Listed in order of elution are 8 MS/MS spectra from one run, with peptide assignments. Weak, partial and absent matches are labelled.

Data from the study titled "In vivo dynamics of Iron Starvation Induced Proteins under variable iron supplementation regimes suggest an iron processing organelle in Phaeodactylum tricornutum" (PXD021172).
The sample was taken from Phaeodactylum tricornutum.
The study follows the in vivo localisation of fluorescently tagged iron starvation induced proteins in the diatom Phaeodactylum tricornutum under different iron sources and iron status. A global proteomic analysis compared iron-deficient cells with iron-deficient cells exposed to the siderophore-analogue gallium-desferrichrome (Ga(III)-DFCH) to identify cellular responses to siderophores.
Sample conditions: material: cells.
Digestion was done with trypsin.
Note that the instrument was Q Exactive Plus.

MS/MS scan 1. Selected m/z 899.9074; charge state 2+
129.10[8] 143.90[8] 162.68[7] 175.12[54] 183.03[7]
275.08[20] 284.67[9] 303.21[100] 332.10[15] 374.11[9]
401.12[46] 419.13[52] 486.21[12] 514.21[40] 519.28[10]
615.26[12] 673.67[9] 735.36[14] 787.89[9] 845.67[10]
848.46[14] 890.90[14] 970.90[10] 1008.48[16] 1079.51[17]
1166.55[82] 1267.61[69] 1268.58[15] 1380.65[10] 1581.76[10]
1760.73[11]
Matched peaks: y1 = 175.12, b2 = 275.08, y2 = 303.21, b3 = 332.10, b4-H2O = 401.12, b4 = 419.13, b5-H2O = 514.21, y4 = 519.28, b6-H2O = 615.26, y6 = 735.36, y7 = 848.46, precursor-H2O^2 = 890.90, y8 = 1008.48, y9 = 1079.51, y10 = 1166.55, y11 = 1267.61, y12 = 1380.65, y15 = 1581.76
Possible sequences: {"[Carbamidomethyl]-C[Carbamidomethyl]GGSLTSAC[Carbamidomethyl]LSETDKR": "90%"}
Calculated mass: 1797.7985 Da
Precursor mass error: +0.9 ppm
Organism: Phaeodactylum tricornutum

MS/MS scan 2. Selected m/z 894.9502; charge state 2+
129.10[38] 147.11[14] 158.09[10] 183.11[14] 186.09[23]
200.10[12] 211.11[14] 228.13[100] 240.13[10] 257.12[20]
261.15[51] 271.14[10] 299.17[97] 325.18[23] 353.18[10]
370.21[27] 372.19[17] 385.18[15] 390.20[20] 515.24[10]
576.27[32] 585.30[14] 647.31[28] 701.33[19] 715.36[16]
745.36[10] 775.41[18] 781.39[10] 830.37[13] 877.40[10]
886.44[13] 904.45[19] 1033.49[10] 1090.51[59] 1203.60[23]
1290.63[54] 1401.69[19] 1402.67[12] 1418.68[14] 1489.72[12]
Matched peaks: y1-H2O = 129.10, y1 = 147.11, internal NA-CO = 158.09, internal NA = 186.09, internal AQ = 200.10, b2-NH3 = 211.11, b2 = 228.13, internal NAA = 257.12, y2 = 261.15, internal AAQ = 271.14, b3 = 299.17, b4-NH3 = 353.18, b4 = 370.21, y3-H2O = 372.19, internal NAAQ = 385.18, y3 = 390.20, y4 = 576.27, b6 = 585.30, y5 = 647.31, y12-NH3^2 = 701.33, y13^2 = 745.36, y6 = 775.41, y7-H2O = 886.44, y7 = 904.45, y8 = 1033.49, y9 = 1090.51, y10 = 1203.60, y11 = 1290.63, y12 = 1418.68, y13 = 1489.72
Possible sequences: {"INAAQSLGEEKAWENK isolated at M+1": "99%"}
Calculated mass: 1786.8850 Da
Organism: Phaeodactylum tricornutum

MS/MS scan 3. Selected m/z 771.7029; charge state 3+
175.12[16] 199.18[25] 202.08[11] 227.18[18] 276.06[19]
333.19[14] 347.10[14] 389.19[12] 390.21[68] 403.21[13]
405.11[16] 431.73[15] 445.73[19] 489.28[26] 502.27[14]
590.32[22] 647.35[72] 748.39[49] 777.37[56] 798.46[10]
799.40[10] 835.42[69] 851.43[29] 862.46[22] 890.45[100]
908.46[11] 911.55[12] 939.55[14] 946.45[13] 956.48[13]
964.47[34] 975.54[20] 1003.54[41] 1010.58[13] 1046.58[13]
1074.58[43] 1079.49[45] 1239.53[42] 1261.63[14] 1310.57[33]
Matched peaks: none made
Possible sequences: no peptide assigned

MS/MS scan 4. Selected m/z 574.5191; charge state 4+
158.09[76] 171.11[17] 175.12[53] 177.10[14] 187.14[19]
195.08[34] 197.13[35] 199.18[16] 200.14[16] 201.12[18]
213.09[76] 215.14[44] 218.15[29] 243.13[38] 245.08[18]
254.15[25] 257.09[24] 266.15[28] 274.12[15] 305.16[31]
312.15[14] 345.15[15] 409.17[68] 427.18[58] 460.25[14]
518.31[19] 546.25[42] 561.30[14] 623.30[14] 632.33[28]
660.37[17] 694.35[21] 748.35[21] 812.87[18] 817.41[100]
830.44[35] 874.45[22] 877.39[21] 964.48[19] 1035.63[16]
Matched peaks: y2-H2O = 200.14, y2-NH3 = 201.12, y2 = 218.15, y5^2 = 312.15, y5 = 623.30, y6 = 694.35, y12^2 = 748.35, y13^2 = 812.87, y14^2 = 877.39
Possible sequences: {"EGLEIEED[Carbamidomethyl]EDEKKAFEEAK": "10%", "EGLEIEEDE[Carbamidomethyl]DEKKAFEEAK": "10%", "EGLEIEEDED[Carbamidomethyl]EKKAFEEAK": "10%", "EGLEIEEDEDE[Carbamidomethyl]KKAFEEAK": "10%", "none of these": "60%"}
Positional isomers that this scan does not fully resolve.

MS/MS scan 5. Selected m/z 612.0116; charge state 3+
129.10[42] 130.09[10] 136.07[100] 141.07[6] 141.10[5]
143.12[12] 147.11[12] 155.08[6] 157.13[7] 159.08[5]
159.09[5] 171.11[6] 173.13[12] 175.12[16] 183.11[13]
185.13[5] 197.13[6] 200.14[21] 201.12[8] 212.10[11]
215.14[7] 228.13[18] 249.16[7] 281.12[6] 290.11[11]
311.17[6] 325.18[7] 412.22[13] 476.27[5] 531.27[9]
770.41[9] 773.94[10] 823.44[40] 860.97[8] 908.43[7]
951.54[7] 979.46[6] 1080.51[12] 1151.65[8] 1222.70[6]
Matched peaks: a2 = 173.13, y1 = 175.12, b2-H2O = 183.11, b2 = 201.12, internal PNL = 325.18, y7^2 = 412.22, y8^2 = 476.27, b8 = 770.41, y14^2 = 773.94, y7 = 823.44, y16^2 = 860.97, y8 = 951.54, y10 = 1151.65, y11 = 1222.70
Possible sequences: {"ISSPNLASLKPVH[Oxidation]EGIR": "55%", "ISSPNLASLKP[Oxidation]VHEGIR": "15%", "none of these": "30%"}
Positional isomers that this scan does not fully resolve.

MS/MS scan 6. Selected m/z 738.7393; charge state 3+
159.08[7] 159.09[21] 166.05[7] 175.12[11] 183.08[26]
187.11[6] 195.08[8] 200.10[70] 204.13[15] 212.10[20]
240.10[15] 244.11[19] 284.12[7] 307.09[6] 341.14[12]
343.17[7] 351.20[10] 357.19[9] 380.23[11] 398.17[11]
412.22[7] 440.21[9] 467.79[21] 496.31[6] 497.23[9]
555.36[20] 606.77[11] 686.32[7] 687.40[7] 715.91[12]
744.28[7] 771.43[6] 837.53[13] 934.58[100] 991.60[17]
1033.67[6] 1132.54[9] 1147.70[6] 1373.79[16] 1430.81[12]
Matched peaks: immonium W = 159.09, y1 = 175.12, b2-NH3 = 183.08, b2 = 200.10, internal GW = 244.11, internal PE[Carbamidomethyl] = 284.12, internal GWV = 343.17, internal VPPG = 351.20, internal IGW = 357.19, internal PPGK = 380.23, internal PE[Carbamidomethyl]N = 398.17, y9^2 = 467.79, internal PE[Carbamidomethyl]NV = 497.23, y5 = 555.36, y13^2 = 715.91, y14-H2O^2 = 771.43, y8 = 837.53, y9 = 934.58, y13 = 1430.81
Possible sequences: {"AQIGWVEPE[Carbamidomethyl]NVPPGKPGLLR": "30%", "AQIGWVE[Carbamidomethyl]PENVPPGKPGLLR": "10%", "none of these": "60%"}
Positional isomers that this scan does not fully resolve.

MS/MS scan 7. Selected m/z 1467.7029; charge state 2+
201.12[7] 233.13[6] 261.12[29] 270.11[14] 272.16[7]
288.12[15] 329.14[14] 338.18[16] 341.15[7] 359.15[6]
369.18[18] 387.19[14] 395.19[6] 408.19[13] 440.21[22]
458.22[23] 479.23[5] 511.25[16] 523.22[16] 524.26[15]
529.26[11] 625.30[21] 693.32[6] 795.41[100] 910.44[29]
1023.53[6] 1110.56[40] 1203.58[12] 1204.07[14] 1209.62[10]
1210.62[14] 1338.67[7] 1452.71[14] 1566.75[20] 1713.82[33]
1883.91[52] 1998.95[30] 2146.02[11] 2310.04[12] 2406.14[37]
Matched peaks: internal TV = 201.12, internal PY-CO = 233.13, internal PY = 261.12, b3-H2O = 270.11, internal TVA = 272.16, b3 = 288.12, y2 = 338.18, b4-H2O = 369.18, b4 = 387.19, internal PYF = 408.19, b5-H2O = 440.21, b5 = 458.22, internal APYF = 479.23, b6-H2O = 511.25, internal PYFN[Deamidated] = 523.22, y3 = 524.26, b6 = 529.26, y4 = 625.30, internal PYFN[Deamidated]GI = 693.32, y6 = 795.41, y7 = 910.44, y8 = 1023.53, y9 = 1110.56, y20^2 = 1203.58, y10 = 1209.62, y10+i = 1210.62, y11 = 1338.67, y12 = 1452.71, y13 = 1566.75, y14 = 1713.82, y16 = 1883.91, y17 = 1998.95, y18 = 2146.02, y20 = 2406.14
Possible sequences: {"ADTVAAPYFN[Deamidated]GIFNNEVSIDGLTWYR": "99%"}
Calculated mass: 2933.3872 Da
Precursor mass error: +1.4 ppm
Organism: Phaeodactylum tricornutum

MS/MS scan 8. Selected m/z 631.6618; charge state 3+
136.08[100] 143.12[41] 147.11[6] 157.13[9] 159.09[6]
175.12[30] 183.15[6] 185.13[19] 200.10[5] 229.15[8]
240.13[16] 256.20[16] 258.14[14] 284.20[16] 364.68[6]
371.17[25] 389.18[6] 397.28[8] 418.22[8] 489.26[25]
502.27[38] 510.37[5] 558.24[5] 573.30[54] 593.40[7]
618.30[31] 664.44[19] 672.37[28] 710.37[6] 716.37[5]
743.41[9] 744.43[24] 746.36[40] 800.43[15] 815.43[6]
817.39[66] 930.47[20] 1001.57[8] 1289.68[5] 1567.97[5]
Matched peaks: immonium Y = 136.08, a1 = 143.12, internal LA-CO = 157.13, immonium W = 159.09, y1 = 175.12, internal LA = 185.13, internal AQ = 200.10, b2-H2O = 240.13, b2 = 258.14, internal LAV = 284.20, y6-H2O^2 = 364.68, b3-H2O = 371.17, b3 = 389.18, y3 = 418.22, y4 = 489.26, b4 = 502.27, b5 = 573.30, y5 = 618.30, b6 = 672.37, b7 = 743.41, y6 = 746.36, b8 = 800.43, y7 = 817.39, y8 = 930.47
Possible sequences: {"[Carbamidomethyl]-ISMLAVAGYLAQEAGWR": "75%", "none of these": "25%"}